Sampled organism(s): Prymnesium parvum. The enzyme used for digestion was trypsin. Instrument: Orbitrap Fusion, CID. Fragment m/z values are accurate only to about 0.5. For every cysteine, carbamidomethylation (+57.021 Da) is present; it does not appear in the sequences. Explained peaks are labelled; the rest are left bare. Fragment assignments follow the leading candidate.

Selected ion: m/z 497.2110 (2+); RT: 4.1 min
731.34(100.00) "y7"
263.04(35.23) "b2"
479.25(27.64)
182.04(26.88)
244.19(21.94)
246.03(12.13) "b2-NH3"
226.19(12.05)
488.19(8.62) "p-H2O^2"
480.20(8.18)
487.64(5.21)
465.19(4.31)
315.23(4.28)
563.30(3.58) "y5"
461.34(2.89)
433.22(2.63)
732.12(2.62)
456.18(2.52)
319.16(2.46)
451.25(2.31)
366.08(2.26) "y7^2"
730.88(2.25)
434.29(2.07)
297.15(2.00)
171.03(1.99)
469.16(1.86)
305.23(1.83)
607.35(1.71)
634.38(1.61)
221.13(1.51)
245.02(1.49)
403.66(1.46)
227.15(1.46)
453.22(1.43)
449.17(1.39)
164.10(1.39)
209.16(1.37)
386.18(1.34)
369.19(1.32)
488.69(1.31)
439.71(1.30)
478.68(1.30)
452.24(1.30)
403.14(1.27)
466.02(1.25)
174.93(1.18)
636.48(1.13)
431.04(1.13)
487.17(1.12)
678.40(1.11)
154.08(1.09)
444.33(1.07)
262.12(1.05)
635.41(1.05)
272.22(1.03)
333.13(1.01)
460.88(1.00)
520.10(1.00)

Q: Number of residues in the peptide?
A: The peptide has 9 residues.

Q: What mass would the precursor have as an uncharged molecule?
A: That works out to 992.407 Da: (m/z − 1.00728) × 2.

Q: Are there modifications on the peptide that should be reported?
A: Yes, the peptide is modified: oxidation on M2.

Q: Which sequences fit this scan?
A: DM(ox)PAEETGK (99%)

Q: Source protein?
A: Tr-type G domain-containing protein (AB1Y20_019518, A0AB34JRC3), residues 467 to 475.